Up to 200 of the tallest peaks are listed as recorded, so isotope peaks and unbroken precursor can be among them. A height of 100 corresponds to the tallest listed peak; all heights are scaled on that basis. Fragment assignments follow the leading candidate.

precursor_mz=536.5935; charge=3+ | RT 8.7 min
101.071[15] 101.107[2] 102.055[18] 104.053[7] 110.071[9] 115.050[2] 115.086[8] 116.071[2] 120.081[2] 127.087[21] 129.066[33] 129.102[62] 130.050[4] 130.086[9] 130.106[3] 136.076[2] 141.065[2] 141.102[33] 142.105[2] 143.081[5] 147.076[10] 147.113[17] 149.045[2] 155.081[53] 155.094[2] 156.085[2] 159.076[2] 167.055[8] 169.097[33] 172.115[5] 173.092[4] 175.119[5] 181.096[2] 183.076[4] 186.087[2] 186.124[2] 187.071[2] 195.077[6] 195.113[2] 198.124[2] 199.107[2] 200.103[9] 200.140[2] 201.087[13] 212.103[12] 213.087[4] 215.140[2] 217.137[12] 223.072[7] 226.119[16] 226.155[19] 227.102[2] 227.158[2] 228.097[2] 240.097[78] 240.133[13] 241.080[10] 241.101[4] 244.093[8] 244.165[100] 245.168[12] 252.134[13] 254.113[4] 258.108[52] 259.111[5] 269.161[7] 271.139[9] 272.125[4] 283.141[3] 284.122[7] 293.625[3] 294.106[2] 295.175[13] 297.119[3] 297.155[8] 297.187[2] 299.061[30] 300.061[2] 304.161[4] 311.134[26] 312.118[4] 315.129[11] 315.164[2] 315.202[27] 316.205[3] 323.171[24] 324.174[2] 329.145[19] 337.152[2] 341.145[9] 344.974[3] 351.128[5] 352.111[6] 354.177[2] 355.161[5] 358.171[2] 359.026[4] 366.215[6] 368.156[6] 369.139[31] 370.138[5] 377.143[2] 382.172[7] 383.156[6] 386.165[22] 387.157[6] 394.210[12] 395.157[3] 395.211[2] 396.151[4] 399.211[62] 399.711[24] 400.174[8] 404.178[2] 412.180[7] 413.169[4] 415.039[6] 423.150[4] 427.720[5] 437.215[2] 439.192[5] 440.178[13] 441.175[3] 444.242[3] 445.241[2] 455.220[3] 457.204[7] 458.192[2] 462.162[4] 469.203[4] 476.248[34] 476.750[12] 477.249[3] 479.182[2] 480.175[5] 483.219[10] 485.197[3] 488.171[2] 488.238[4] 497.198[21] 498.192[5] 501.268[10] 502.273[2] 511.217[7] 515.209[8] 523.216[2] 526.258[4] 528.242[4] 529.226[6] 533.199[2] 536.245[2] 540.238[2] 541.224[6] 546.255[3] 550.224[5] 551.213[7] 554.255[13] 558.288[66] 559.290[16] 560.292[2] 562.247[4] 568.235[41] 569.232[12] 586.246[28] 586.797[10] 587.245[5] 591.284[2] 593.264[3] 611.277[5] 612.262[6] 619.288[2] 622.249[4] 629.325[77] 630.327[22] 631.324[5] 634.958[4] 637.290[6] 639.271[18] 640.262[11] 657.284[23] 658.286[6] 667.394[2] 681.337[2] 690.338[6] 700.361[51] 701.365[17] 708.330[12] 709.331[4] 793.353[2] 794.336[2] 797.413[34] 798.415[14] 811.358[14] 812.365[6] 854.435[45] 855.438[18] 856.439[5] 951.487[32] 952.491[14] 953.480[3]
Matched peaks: y2 244.165 | b2-H2O 240.097 | y7 629.325 | y6 558.288 | y9++ 399.211 | y1-H2O 129.102 | int PG 155.081 | b2 258.108 | y8 700.361 | y10 854.435 | b5-H2O 568.235 | y11++ 476.248 | y9 797.413 | int AG 129.066 | int AP-CO 141.102 | int AP 169.097 | y11 951.487 | b3-H2O 369.139 | b5 586.246 | y3 315.202 | int EQA-H2O 311.134 | int APGP 323.171 | y9++ isotope 399.711 | b6 657.284 | int QEQ 386.165 | y7 isotope 630.327 | b4-H2O 497.198 | int PG-CO 127.087 | int EQA 329.145 | y2-H2O 226.155 | a1 102.055 | b6-H2O 639.271 | y10 isotope 855.438 | y1 147.113 | y8 isotope 701.365 | int APG 226.119 | y6 isotope 559.290 | immonium Q 101.071 | y11 isotope 952.491 | b8 811.358 | y9 isotope 798.415 | int AAP 240.133 | int PGP 252.134 | int EA 201.087 | int PGPAA 394.210 | y11++ isotope 476.750 | y2 isotope 245.168 | int AGGE 315.129 | b6-NH3 640.262 | b2-NH3 241.080 | y5 501.268 | int PAAGGE 483.219 | int QAA 271.139 | int QA 200.103 | y1-NH3 130.086 | b4 515.209 | int AA-CO 115.086 | int AAPG 297.155 | int GGE 244.093 | int QEQA 457.204 | b6 isotope 658.286 | b8 isotope 812.365 | int QEQ-H2O 368.156 | int GEAP 355.161 | y10++ 427.720 | y10 2nd isotope 856.439 | b2 isotope 259.111 | b5 isotope 587.245 | int AA 143.081 | int EA-CO 173.092 | b2-H2O isotope 241.101 | int EA-H2O 183.076 | y11++ 2nd isotope 477.249 | y4 444.242 | y3 isotope 316.205 | y1-H2O isotope 130.106 | int GE 187.071 | int GG 115.050 | int PAAGG 354.177 | y6 2nd isotope 560.292 | b8-NH3 794.336 | y7++ 315.164 | int APGP isotope 324.174 | int AGG 186.087 | int PGPAA isotope 395.211 | int GE-CO 159.076 | int AP-CO isotope 142.105 | y5 isotope 502.273 | immonium K 101.107 | b8-H2O 793.353 | int PG isotope 156.085 | y2-H2O isotope 227.158
Assignment: EQEQAAPGPAAGGEAPK (prob. 99%)
PTMs: none
Chemical formula: C67H106N20O26
Theoretical neutral mass: 1606.7587 Da
Share of listed intensity explained: 76%
Protein's organism: Homo sapiens
Measured neutral mass: 1606.759 Da

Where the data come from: In terms of species, the sample is from Homo sapiens. Experimental condition: run type: fraction series; material: post-mortem brain tissue; clinical group: dementia; fraction: ERLIC fraction 12. The technique used to fragment the peptides was HCD.